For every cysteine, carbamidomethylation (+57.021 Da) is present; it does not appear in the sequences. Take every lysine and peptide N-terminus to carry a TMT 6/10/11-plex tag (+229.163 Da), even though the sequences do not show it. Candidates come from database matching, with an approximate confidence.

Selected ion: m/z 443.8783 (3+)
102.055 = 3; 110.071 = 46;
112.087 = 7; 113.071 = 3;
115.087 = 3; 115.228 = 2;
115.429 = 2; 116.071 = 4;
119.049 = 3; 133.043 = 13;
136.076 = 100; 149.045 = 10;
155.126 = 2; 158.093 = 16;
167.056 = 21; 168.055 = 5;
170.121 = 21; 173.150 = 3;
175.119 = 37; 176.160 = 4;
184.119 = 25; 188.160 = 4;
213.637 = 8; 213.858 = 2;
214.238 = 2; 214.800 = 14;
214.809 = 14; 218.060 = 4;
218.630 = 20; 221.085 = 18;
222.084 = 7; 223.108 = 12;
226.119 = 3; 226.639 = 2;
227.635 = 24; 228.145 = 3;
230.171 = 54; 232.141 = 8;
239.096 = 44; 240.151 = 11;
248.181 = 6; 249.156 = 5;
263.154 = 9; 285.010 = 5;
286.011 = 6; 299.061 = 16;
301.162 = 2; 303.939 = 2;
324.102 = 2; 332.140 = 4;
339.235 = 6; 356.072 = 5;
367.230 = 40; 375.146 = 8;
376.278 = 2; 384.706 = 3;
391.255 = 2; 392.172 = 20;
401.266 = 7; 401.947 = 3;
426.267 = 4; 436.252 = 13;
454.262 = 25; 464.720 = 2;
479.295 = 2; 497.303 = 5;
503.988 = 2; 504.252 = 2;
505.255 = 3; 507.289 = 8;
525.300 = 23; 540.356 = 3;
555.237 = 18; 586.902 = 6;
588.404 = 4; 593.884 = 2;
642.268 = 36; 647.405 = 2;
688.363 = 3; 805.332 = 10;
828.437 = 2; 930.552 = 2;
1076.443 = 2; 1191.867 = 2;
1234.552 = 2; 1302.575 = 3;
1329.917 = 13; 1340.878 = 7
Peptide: HSAYSYCGR
Reliability: 99%
Monoisotopic mass: 1328.6135 Da
Precursor mass error: -0.3 ppm
Share of listed intensity explained: 62%
Cleavages seen: 8 of 8
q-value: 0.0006
Protein: KN motif and ankyrin repeat domain-containing protein 2 (KANK2, Q63ZY3)
Precursor neutral mass: 1328.613 Da
Annotation: {"immonium H": 110.07, "immonium R-NH3": 112.09, "immonium C(cam)": 133.04, "immonium Y": 136.08, "y1-NH3+": 158.09, "y1+": 175.12, "b1++": 184.12, "internal CG": 218.06, "b2-H2O++": 218.63, "b2++": 227.64, "intact tag": 230.17, "y2+": 232.14, "b3++": 263.15, "internal YC": 324.10, "a1+": 339.24, "b1+": 367.23, "y3-NH3+": 375.15, "y3+": 392.17, "a2+": 426.27, "b2-H2O+": 436.25, "b2+": 454.26, "a3+": 497.30, "b3-H2O+": 507.29, "b3+": 525.30, "y4+": 555.24, "y5+": 642.27, "b4+": 688.36, "y6+": 805.33}

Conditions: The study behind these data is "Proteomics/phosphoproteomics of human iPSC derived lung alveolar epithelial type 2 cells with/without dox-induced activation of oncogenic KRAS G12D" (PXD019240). This sample is of Homo sapiens origin. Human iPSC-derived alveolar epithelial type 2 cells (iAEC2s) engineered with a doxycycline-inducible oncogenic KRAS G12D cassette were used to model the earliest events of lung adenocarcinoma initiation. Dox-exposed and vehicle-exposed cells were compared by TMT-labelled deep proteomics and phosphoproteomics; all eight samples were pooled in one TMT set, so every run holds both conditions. Conditions of this sample: strain: iPSC line with NKX2-1 GFP and SFTPC tdTomato reporters; material: iPSC-derived alveolar epithelial type 2 cells; genotype: doxycycline-inducible KRAS G12D in AAVS1; extract: whole proteome; tmt mix: doxycycline vs vehicle. Cleavage enzyme: trypsin. Mass spectrometer used: Q Exactive HF-X. Fragment peaks have been charge-reduced to 1+ wherever their charge could be determined.